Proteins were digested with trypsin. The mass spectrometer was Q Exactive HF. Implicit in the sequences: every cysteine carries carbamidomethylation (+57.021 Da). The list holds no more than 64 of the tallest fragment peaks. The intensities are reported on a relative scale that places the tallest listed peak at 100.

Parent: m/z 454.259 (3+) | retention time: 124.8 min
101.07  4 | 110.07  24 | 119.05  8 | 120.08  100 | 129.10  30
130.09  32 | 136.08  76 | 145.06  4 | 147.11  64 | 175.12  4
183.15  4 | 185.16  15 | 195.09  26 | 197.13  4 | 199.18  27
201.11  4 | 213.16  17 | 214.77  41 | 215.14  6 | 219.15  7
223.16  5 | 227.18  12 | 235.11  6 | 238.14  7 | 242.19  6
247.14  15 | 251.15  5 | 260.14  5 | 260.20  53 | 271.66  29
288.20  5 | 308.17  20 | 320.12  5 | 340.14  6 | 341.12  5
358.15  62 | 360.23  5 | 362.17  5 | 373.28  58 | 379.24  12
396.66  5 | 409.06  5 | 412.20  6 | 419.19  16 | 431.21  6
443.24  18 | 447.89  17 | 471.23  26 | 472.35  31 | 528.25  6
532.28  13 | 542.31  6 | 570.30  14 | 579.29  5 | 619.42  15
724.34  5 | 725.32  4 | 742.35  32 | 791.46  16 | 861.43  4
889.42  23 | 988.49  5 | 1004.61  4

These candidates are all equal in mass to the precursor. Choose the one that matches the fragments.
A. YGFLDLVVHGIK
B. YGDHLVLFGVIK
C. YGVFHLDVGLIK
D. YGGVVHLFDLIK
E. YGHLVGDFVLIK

E, namely YGHLVGDFVLIK. For the b and y ions, the match counts are 2 for A, 2 for B, 5 for C, 4 for D and 12 for E.

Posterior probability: 99%
What each peak is:
| m/z | ion |
|---|---|
| 110.07 | immonium H |
| 120.08 | immonium F |
| 129.10 | y1-H2O |
| 130.09 | y1-NH3 |
| 136.08 | immonium Y |
| 147.11 | y1 |
| 185.16 | int LV-CO |
| 195.09 | int GH |
| 199.18 | int LI-CO |
| 213.16 | int LV |
| 219.15 | int FV-CO |
| 223.16 | int HL-CO |
| 227.18 | int LI |
| 242.19 | y2-H2O |
| 247.14 | int FV |
| 251.15 | int HL |
| 260.20 | y2 |
| 308.17 | int GHL |
| 320.12 | int GDF |
| 340.14 | b3-H2O |
| 358.15 | b3 |
| 360.23 | int FVL |
| 362.17 | int DFV |
| 373.28 | y3 |
| 419.19 | int VGDF |
| 443.24 | a4 |
| 471.23 | b4 |
| 472.35 | y4 |
| 542.31 | a5 |
| 570.30 | b5 |
| 619.42 | y5 |
| 724.34 | b7-H2O |
| 742.35 | b7 |
| 791.46 | y7 |
| 861.43 | a8 |
| 889.42 | b8 |
| 988.49 | b9 |